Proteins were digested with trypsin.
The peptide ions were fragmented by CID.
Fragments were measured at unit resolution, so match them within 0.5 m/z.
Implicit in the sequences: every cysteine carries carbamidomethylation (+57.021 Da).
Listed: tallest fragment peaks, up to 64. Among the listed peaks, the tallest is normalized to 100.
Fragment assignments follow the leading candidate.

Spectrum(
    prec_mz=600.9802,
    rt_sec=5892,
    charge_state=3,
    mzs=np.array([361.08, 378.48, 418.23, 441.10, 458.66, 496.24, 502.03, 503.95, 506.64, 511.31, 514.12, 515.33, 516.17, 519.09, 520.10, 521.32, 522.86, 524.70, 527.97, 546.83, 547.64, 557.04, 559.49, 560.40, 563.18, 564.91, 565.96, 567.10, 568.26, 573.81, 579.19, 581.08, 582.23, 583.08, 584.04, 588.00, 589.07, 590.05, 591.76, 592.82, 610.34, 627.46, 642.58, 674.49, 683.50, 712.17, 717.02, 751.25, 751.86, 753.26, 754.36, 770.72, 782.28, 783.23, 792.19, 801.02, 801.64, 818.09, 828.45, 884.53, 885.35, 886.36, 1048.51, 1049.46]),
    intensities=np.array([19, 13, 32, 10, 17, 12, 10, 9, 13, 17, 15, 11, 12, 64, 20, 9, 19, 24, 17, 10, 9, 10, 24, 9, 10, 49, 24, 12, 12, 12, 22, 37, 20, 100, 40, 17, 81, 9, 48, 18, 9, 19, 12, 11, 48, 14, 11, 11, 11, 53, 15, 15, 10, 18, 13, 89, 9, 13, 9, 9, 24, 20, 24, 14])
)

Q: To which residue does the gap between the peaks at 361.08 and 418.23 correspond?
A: The gap equals 57.15 and corresponds to glycine (G), which has a residue mass of 57.02.

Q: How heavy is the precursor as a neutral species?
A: Neutral mass: 1799.919 Da; formula: (m/z − 1.00728) × 3.

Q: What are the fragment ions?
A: 361.08 [y3 +DVK]; 418.23 [y4 +G]; 519.09 [y5 +T]; 753.26 [y7 +FS]; 458.66 [y8²⁺ +Y]; 751.25 [y13²⁺]; 801.02 [y14²⁺ +V]; 514.12 [b5]; 885.35 [b8 +IEE]; 1048.51 [b9 +Y]; 524.70 [b9²⁺]; 496.24 [b5-H2O]; 683.50 [b12-H2O²⁺]; 520.10 [y5 isotope]; 754.36 [y7 isotope]; 1049.46 [b9 isotope]

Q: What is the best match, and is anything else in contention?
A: SLVTIIEEYFSTGDVK
ID confidence: very high

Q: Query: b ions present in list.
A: b5, b8 and b9.